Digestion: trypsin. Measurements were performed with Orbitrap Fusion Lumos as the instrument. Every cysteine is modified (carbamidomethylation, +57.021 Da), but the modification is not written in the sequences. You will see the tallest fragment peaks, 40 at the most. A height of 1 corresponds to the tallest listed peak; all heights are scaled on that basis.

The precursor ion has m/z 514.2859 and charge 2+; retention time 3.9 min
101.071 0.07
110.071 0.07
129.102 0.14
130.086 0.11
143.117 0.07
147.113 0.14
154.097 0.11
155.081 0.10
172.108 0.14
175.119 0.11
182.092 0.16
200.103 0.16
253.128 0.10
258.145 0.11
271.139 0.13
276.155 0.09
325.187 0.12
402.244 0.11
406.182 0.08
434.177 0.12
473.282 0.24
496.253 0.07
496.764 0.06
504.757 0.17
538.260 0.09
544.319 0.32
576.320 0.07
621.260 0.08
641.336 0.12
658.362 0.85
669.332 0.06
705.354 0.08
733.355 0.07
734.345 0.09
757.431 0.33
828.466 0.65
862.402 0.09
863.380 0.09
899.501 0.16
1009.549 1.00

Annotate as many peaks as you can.
175.12 y1 +R, 402.24 y3 +VQ, 473.28 y4 +A, 544.32 y5 +A, 658.36 y6 +N, 757.43 y7 +V, 828.47 y8 +A, 899.50 y9 +A, 200.10 b2 +QA, 271.14 b3 +A, 641.34 y6-NH3, 182.09 b2-H2O, 253.13 b3-H2O, 538.26 b6-NH3, 101.07 a1, 172.11 a2

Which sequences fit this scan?
1. QAAVNAAVQR - very strong

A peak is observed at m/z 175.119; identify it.
m/z 175.119 is due to y1, that is, the last residue (R), charge 1+.